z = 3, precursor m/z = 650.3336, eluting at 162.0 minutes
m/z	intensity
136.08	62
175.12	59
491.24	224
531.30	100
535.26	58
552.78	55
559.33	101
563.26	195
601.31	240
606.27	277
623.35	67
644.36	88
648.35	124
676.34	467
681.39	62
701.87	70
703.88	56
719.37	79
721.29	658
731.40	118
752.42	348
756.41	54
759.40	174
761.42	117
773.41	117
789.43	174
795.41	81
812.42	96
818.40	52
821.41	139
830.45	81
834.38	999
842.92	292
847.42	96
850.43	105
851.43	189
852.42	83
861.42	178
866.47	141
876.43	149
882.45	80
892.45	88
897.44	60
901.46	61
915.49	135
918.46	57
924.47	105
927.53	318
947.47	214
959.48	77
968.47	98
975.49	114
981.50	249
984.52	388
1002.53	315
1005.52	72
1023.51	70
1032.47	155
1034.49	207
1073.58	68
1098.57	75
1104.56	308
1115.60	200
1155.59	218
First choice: KSPITPGAYSILDDAMNR (confidence 0.99)
PTMs: none | Molecular formula: C84H137N23O28S | Precursor error: +3.4 ppm | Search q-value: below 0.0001 | Protein: Uncharacterized protein (BN1205_103255, A0A0F7USK3) | Protein positions: 43-60 | Protein's organism: Toxoplasma gondii | Neutral mass: 1947.979 Da
Peak identities:
136.08	62	immonium Y
175.12	59	y1
491.24	224	y4
531.30	100	n/a
535.26	58	n/a
552.78	55	n/a
559.33	101	n/a
563.26	195	n/a
601.31	240	n/a
606.27	277	y5
623.35	67	n/a
644.36	88	n/a
648.35	124	n/a
676.34	467	n/a
681.39	62	b7
701.87	70	n/a
703.88	56	n/a
719.37	79	n/a
721.29	658	y6
731.40	118	n/a
752.42	348	b8
756.41	54	n/a
759.40	174	n/a
761.42	117	n/a
773.41	117	n/a
789.43	174	n/a
795.41	81	n/a
812.42	96	n/a
818.40	52	n/a
821.41	139	n/a
830.45	81	n/a
834.38	999	y7
842.92	292	n/a
847.42	96	n/a
850.43	105	n/a
851.43	189	n/a
852.42	83	n/a
861.42	178	n/a
866.47	141	n/a
876.43	149	n/a
882.45	80	n/a
892.45	88	n/a
897.44	60	n/a
901.46	61	n/a
915.49	135	b9
918.46	57	n/a
924.47	105	n/a
927.53	318	n/a
947.47	214	y8
959.48	77	n/a
968.47	98	n/a
975.49	114	n/a
981.50	249	n/a
984.52	388	b10-H2O
1002.53	315	b10
1005.52	72	n/a
1023.51	70	n/a
1032.47	155	n/a
1034.49	207	y9
1073.58	68	n/a
1098.57	75	b11-NH3
1104.56	308	n/a
1115.60	200	b11
1155.59	218	n/a

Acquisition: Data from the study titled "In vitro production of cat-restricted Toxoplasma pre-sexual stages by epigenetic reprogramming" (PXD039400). Species in the dataset: Homo sapiens and Toxoplasma gondii RH. Experimental condition: strain: RH AP2XII-1 mAID / AP2XI-2 mAID; material: infected human foreskin fibroblast cells; genotype: AP2XII-1 and AP2XI-2 conditional double knockdown (auxin-inducible degron); treatment: indole-3-acetic acid (AP2 depletion); time: 48 h; medium: DMEM with 10% fetal bovine serum. Digestion was done with trypsin. Instrument: Q Exactive HF.